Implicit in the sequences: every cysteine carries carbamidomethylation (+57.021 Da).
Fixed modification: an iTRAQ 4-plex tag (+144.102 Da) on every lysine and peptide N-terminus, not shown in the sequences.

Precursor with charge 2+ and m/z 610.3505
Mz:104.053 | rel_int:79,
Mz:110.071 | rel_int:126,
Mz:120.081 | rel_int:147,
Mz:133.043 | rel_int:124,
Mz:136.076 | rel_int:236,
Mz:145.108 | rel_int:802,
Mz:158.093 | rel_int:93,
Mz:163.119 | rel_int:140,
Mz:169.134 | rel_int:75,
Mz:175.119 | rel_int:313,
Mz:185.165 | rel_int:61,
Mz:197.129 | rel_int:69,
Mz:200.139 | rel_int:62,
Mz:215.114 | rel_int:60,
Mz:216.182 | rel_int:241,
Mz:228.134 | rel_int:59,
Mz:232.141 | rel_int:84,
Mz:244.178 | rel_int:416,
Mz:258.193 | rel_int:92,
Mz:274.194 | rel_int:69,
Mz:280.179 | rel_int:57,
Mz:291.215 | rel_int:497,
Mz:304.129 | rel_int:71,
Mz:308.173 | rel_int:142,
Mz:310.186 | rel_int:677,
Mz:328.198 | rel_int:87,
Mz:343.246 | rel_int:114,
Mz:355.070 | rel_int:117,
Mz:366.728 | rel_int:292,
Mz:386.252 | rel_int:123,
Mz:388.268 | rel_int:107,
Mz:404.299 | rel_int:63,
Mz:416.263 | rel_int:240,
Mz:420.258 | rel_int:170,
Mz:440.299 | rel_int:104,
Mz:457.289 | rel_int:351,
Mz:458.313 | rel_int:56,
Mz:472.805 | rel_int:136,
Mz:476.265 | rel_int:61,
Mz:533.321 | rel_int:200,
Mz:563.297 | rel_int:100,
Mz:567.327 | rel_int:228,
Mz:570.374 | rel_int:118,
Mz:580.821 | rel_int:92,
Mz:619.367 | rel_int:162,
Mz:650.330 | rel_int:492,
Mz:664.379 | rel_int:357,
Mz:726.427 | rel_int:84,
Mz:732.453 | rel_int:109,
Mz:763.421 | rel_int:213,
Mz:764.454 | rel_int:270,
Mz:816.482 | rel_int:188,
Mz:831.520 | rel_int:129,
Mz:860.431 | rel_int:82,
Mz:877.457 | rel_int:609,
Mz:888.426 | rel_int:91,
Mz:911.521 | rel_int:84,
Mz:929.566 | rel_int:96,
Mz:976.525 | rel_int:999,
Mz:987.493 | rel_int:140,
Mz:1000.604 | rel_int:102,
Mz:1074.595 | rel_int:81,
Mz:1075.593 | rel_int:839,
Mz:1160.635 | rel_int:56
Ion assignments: y1 175.119; y2 232.141; y4 476.265; y5 563.297; y6 650.330; y7 763.421; y8 877.457; y9 976.525; b1 244.178; b2 343.246; b3 457.289; b4 570.374; y1-17 158.093; y2-17 215.114; y3-17 328.198; y8-17 860.431; b6-18 726.427; a1 216.182; Imm-M 104.053; cleaved tag 145.108
Interpretation: VVNISSMLGR
Reliability: 99%
Alternative assignments: none close
Formula: C49[13C]3H94N15[15N]O15S
Mass error: -1.0 ppm
Matched intensity: 42%
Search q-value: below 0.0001
Source protein: D-beta-hydroxybutyrate dehydrogenase, mitochondrial (Bdh1, Q80XN0)
Protein's organism: Mus musculus
Stretches of unproven order: M7-L8

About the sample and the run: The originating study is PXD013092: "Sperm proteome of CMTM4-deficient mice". The sample was sourced from Mus musculus. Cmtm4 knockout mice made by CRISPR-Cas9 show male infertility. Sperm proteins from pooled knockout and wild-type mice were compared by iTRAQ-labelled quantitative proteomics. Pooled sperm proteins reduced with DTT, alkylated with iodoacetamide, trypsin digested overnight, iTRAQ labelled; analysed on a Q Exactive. Sample conditions: material: sperm; itraq mix: Cmtm4 knockout and wild type. Proteolysis was carried out with trypsin. MS/MS acquired on Q Exactive.